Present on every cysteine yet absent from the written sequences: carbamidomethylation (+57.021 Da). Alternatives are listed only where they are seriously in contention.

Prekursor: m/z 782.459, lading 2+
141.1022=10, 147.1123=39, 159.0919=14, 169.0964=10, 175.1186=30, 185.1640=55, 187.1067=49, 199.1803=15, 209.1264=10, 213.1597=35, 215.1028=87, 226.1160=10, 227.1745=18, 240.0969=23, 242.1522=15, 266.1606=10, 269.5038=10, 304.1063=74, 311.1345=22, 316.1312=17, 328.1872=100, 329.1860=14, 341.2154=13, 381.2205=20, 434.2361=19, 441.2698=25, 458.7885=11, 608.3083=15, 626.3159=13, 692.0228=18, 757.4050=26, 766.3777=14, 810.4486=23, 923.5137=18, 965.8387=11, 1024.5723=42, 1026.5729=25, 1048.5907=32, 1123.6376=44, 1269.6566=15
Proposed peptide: DVLLVTLNHLDAIK
Probability: 0.99
Other candidates: none close
Bond coverage: 7 of 13
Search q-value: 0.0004
Observed mass: 1562.903 Da
Order not fixed by the main ion series: D1-V2, N8-I13
Peak annotations:
| m/z | ion |
|---|---|
| 147.1123 | y1 |
| 185.1640 | int VL-CO |
| 187.1067 | a2 |
| 199.1803 | int LL-CO |
| 213.1597 | int VL |
| 215.1028 | b2 |
| 227.1745 | int LL |
| 328.1872 | b3 |
| 441.2698 | b4 |
| 810.4486 | y7 |
| 923.5137 | y8 |
| 1024.5723 | y9 |
| 1123.6376 | y10 |

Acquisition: The specimen is from Bos taurus. Experimental condition: material: anterior pituitary; time: 21 weeks of age. Digestion protease: trypsin. Acquisition: HCD on Q Exactive HF.